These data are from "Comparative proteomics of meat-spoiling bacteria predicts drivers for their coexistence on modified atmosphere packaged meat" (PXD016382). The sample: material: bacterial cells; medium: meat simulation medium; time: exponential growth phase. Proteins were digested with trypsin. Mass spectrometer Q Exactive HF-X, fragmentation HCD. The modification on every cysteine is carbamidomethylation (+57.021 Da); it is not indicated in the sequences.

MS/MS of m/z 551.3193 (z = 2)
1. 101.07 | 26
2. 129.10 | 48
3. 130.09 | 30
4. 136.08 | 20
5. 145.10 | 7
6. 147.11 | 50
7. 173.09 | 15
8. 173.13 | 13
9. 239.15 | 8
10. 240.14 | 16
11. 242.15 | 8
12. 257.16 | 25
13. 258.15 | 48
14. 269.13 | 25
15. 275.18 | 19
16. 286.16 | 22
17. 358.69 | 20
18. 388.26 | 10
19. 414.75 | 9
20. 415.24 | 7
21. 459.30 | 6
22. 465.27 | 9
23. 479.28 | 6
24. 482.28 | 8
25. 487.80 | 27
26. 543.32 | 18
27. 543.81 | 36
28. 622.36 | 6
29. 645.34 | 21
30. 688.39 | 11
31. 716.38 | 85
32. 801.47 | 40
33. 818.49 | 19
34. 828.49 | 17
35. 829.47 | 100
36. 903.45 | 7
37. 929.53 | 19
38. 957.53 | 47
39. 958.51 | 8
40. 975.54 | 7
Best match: TATPLDKVEK (90%)
Modified residues: none
Elemental formula: C48H84N12O17
Theoretical neutral mass: 1100.6077 Da
Protein: Uncharacterized protein (BTBSAS_100086, A0A1D2LGU7)
Location: 102-111
Order taken from the database: T1-A2, P4-E9
Peaks accounted for: 129.10 y1-18, 130.09 y1-17, 145.10 a2, 147.11 y1, 173.09 b2, 258.15 y2-18, 414.75 y7^2, 465.27 y8^2, 828.49 y7, 929.53 y8